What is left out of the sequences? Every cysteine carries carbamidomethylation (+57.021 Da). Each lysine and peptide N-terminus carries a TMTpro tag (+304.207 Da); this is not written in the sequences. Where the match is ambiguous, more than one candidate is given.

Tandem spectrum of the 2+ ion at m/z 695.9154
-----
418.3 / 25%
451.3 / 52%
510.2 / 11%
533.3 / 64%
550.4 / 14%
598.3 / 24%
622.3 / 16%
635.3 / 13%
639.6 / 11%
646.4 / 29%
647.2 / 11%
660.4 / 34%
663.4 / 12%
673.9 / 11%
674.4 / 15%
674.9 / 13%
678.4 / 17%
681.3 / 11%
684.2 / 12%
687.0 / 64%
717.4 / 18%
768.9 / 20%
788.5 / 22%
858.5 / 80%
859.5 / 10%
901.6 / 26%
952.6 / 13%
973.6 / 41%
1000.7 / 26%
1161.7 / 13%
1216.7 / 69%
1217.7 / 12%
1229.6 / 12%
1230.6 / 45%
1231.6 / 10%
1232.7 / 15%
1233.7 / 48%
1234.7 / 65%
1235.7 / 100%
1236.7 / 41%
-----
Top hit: LDLAALVTDR
Assignment confidence: 99%
Not ruled out: none
Calculated monoisotopic mass: 1389.8152 Da; Matched intensity: 45%; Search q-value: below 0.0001; From protein: Putative alcohol dehydrogenase (Zinc-binding) (KY5_1574c, A0A291Q4R9); Residues: 325-334; Protein's organism: Streptomyces formicae; Stretches of unproven order: T8-D9
Peak identities: {"674.4": "y6", "858.5": "y8", "973.6": "y9", "418.3": "b1", "533.3": "b2", "646.4": "b3", "717.4": "b4", "788.5": "b5", "901.6": "b6", "1000.7": "b7", "1216.7": "b9", "687.0": "parent-H2O^2+", "647.2": "b3 M+1", "859.5": "y8 M+1", "1217.7": "b9 M+1"}

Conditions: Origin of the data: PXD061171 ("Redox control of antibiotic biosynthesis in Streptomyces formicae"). Species: Streptomyces formicae. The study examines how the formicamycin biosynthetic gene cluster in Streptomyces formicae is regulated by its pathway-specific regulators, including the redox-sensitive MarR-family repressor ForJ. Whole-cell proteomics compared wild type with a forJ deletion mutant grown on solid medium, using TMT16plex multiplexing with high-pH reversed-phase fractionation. Sample conditions: material: whole-cell biomass; medium: SFM agar; time: 5 days growth. The peptides result from digestion with trypsin. Which instrument and fragmentation? Orbitrap Eclipse and CID. The fragment scans are low resolution (about ±0.5 m/z).